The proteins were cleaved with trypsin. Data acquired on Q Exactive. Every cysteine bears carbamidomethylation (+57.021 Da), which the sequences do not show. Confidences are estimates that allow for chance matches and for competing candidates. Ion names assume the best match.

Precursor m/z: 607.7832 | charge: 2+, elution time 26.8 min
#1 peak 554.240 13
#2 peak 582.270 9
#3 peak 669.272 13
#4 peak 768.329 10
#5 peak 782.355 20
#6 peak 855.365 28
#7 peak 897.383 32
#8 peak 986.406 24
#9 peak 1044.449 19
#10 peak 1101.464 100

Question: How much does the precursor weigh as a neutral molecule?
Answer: 1213.552 Da, found by subtracting 1.00728 from the m/z and multiplying the difference by 2.

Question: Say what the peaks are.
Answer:
554.240	y4
669.272	y5
782.355	y6
897.383	y7
1044.449	y8
1101.464	y9

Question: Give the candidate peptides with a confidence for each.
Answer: {"IGFDLDYDEK": "99%"}

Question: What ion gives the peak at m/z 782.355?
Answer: The ion at m/z 782.355 is y6, corresponding to the last 6 residues (LDYDEK), charge 1+.

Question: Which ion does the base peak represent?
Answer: Peak m/z 1101.464 -> y9: the last 9 residues (GFDLDYDEK), charge 1+.